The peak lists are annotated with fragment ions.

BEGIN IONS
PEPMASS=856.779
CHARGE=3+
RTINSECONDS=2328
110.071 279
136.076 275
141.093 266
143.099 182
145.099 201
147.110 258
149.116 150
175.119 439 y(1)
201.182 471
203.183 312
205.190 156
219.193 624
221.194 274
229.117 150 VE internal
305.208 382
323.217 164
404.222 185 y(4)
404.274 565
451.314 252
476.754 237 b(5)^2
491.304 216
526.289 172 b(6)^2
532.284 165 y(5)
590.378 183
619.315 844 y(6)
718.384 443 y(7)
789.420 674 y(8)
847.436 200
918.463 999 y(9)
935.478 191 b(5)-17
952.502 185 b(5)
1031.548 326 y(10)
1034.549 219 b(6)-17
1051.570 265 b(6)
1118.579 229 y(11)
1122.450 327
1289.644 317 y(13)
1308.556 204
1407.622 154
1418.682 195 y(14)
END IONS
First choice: QK[+304.2054]DEFVVEGNSIEAVSQSAAR
P(correct): 99%
Close rivals: none close
Bond coverage: 13 of 20 | Taxon: Penaeus vannamei | Order taken from the database: Q1-F5, G9-N10, S18-A20

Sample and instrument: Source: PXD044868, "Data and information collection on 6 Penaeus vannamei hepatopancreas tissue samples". The sample comes from Penaeus vannamei. Sample details: material: hepatopancreas; treatment: white spot syndrome virus infection; time: 12 h post infection. The sample was digested using trypsin. Instrument used: Q Exactive HF.